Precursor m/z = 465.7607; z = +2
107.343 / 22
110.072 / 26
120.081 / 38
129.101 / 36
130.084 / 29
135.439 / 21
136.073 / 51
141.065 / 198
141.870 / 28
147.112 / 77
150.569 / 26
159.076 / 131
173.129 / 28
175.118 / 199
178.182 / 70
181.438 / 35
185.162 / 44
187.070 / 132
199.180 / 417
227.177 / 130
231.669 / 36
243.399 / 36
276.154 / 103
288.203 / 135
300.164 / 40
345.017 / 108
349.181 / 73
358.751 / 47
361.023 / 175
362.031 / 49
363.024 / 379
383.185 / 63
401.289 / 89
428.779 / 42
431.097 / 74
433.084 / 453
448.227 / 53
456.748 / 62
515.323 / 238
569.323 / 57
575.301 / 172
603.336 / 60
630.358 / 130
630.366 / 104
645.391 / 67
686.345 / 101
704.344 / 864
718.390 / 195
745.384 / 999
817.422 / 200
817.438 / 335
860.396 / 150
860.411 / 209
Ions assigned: 147.112: y1, 276.154: y2, 575.301: y5, 704.344: y6, 817.438: y7, 227.177: b2, 129.101: y1-H2O, 130.084: y1-NH3, 199.180: a2, 456.748: prec-H2O^2
Rank 1: LLEGEIEK
Estimated confidence: highly likely
Mods: none
Theoretical neutral mass: 929.5070 Da
Error: -0.1 ppm
Matched intensity: 29%
Bond coverage: 5 of 7
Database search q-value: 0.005
Organism: Drosophila melanogaster

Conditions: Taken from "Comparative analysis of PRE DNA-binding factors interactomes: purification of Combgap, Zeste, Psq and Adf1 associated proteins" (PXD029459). The analysed material came from Drosophila melanogaster. Experimental condition: strain: S2 cells; material: nuclear extract; extract: immunoprecipitation eluate. The protein sample was treated with trypsin for digestion. Source instrument: Orbitrap Fusion Lumos.